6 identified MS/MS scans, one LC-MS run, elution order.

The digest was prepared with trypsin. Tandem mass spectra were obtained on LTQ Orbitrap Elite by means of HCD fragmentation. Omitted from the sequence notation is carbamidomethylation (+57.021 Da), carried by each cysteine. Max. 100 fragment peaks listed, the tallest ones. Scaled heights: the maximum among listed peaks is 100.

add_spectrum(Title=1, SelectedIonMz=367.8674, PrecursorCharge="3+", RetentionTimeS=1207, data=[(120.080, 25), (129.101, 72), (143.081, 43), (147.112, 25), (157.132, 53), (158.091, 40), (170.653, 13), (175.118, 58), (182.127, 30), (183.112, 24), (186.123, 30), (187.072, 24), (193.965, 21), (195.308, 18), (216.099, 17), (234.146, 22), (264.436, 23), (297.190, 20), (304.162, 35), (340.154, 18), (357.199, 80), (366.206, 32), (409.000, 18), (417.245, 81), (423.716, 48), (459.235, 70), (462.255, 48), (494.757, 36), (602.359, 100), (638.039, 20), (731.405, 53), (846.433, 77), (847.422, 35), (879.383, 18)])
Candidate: LAADEGKLER - 0.99
Fragment matches:
ion	m/z
int. AA	143.081
a(2)	157.132
y(1)-NH3	158.091
y(1)	175.118
int. GK	186.123
int. AD	187.072
y(2)	304.162
y(6)-H2O++	357.199
y(6)++	366.206
y(3)	417.245
y(7)++	423.716
y(8)++	459.235
y(9)++	494.757
y(5)	602.359
y(6)	731.405
y(7)	846.433

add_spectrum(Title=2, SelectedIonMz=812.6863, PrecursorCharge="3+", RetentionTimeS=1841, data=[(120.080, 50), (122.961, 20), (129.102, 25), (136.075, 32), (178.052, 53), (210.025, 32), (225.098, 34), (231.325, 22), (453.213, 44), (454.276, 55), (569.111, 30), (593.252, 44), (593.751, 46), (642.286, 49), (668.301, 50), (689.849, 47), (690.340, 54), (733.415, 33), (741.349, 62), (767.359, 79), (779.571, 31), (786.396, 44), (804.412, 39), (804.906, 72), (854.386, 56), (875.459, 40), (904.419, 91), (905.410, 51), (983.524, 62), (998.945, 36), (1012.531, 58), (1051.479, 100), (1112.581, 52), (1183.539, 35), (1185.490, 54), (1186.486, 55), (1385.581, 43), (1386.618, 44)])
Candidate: RPPDSDVSSEDAEFYDGDHGLK - 0.90
Fragment matches:
ion	m/z
F immonium	120.080
y(1)-H2O	129.102
Y immonium	136.075
y(4)	454.276
b(11)++	593.252
b(11)++ M+1	593.751
b(6)	668.301
y(7)	741.349
b(7)	767.359
b(8)	854.386
y(8)	904.419
y(9)	1051.479
b(11)	1185.490
b(11) M+1	1186.486
b(13)	1385.581

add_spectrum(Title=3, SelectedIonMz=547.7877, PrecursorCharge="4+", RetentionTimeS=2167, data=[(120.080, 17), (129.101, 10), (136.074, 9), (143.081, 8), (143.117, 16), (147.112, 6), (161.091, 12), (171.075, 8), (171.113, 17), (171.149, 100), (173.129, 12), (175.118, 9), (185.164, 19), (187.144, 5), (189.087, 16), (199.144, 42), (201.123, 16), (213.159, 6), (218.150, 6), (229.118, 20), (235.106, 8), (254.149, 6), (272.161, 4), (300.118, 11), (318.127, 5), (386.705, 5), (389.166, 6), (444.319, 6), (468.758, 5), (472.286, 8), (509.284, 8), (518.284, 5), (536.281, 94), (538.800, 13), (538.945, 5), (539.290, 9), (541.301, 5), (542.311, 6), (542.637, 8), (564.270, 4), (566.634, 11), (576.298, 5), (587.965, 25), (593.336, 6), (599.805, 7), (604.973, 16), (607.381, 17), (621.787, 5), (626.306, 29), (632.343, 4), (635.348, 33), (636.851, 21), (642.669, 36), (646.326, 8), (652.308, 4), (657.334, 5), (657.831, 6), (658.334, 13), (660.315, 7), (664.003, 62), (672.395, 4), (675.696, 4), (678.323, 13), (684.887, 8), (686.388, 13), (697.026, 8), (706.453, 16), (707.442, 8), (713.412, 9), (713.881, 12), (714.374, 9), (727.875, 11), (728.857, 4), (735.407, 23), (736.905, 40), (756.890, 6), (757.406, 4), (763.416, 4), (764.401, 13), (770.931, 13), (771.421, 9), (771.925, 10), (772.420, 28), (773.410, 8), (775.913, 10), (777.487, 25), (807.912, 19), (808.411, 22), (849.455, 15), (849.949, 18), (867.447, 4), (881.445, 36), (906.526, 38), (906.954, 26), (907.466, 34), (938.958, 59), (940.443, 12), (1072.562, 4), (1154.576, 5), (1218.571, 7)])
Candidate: VVIDFSGRPGLQM[Oxidation]HVPYTR - 0.98
Fragment matches:
ion	m/z
F immonium	120.080
Y immonium	136.074
a(2)	171.149
y(1)	175.118
b(2)	199.144
y(6)++	386.705
y(4)	536.281
y(14)+++	538.945
y(15)+++	587.965
y(16)+++	626.306
y(5)	635.348
y(11)++	657.831
y(17)+++	664.003
y(18)+++	697.026
y(13)++	764.401
y(14)-CH4SO++	775.913
y(14)++	807.912
y(14)++ M+1	808.411
y(15)++	881.445
y(16)-CH4SO++	906.954
y(16)++	938.958

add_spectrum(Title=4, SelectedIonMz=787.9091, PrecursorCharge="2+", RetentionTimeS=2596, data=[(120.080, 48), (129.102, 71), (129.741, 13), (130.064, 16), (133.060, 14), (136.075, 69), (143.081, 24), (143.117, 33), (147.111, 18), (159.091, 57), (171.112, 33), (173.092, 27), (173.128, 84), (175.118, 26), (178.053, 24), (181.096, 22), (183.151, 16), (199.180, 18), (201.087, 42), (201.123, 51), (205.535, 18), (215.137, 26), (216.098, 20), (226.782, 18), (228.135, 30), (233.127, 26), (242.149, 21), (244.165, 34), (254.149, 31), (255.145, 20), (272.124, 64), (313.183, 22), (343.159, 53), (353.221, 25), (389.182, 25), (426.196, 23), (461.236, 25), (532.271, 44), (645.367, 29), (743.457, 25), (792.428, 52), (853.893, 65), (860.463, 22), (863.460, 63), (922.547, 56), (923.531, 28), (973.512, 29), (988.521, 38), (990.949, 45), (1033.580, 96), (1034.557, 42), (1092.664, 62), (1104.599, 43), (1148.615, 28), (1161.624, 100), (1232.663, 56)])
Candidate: AEAAAGAGLAFLAENAK - 0.99
Fragment matches:
ion	m/z
F immonium	120.080
y(1)-H2O	129.102
y(1)	147.111
a(2)	173.092
b(2)	201.087
y(2)-NH3	201.123
int. AGL	242.149
b(3)	272.124
b(4)	343.159
y(4)	461.236
y(5)	532.271
y(6)	645.367
y(7)	792.428
y(8)	863.460
y(10)	1033.580
y(11)	1104.599
y(12)	1161.624
y(13)	1232.663

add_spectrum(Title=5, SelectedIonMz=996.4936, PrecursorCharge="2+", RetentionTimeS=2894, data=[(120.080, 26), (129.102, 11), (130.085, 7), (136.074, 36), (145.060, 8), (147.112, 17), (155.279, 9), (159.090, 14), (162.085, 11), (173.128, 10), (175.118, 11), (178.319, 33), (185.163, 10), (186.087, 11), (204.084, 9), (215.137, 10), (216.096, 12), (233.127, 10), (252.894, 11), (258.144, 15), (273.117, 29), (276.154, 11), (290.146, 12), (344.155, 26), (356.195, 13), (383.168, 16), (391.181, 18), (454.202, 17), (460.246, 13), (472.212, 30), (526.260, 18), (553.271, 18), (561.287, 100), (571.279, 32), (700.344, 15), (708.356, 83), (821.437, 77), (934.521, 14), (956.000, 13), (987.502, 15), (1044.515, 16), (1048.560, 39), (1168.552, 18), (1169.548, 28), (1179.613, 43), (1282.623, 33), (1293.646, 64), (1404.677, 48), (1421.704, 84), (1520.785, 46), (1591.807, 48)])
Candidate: GASGQAVQNMNILFGLDEK - 0.99
Fragment matches:
ion	m/z
F immonium	120.080
y(1)-H2O	129.102
y(1)-NH3	130.085
int. SG	145.060
y(1)	147.112
int. GQ	186.087
b(3)	216.096
y(2)-H2O	258.144
b(4)	273.117
y(2)	276.154
int. ASGQ	344.155
b(5)-H2O	383.168
y(3)	391.181
b(6)-H2O	454.202
b(6)	472.212
b(7)-H2O	553.271
y(5)	561.287
b(7)	571.279
y(6)	708.356
y(7)	821.437
y(8)	934.521
y(9)	1048.560
y(10)	1179.613
y(11)	1293.646
y(12)-NH3	1404.677
y(12)	1421.704
y(13)	1520.785
y(14)	1591.807

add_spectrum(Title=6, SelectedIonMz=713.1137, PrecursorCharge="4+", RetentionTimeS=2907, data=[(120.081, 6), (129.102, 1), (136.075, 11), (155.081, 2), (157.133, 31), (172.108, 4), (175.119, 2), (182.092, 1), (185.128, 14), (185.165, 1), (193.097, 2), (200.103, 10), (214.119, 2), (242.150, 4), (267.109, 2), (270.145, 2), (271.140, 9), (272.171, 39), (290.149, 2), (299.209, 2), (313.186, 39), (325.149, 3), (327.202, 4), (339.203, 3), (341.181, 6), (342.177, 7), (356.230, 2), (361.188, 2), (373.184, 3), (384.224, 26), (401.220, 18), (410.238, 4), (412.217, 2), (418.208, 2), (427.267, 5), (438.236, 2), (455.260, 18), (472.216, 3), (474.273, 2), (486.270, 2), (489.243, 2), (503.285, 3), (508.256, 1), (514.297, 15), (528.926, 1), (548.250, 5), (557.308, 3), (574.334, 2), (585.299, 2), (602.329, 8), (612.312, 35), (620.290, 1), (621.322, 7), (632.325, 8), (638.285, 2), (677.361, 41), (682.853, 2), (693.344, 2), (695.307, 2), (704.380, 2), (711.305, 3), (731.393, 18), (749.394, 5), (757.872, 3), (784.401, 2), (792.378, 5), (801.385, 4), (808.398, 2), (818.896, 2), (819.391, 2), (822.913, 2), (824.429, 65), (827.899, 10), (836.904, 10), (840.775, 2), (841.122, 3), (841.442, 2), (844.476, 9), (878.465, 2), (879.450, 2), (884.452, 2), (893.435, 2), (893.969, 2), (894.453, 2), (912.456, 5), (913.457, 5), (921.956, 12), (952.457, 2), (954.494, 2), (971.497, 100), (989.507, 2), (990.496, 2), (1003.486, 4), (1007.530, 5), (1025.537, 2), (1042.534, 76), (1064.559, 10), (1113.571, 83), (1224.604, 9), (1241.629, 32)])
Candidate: EHASNVGIAQHIQESAIGYLVENELK - 0.90
Fragment matches:
ion	m/z
y(1)-H2O	129.102
Y immonium	136.075
b(2)	267.109
y(4)	503.285
y(5)	632.325
b(6)	638.285
b(13)++	693.344
b(7)	695.307
y(6)	731.393
b(14)++	757.872
b(15)-H2O++	792.378
b(15)++	801.385
b(8)	808.398
b(16)-H2O++	827.899
b(16)++	836.904
y(7)	844.476
b(17)-H2O++	884.452
b(17)++	893.435
b(18)-NH3++	913.457
b(18)++	921.956
y(8)-NH3	990.496
b(19)++	1003.486
y(8)	1007.530
y(9)	1064.559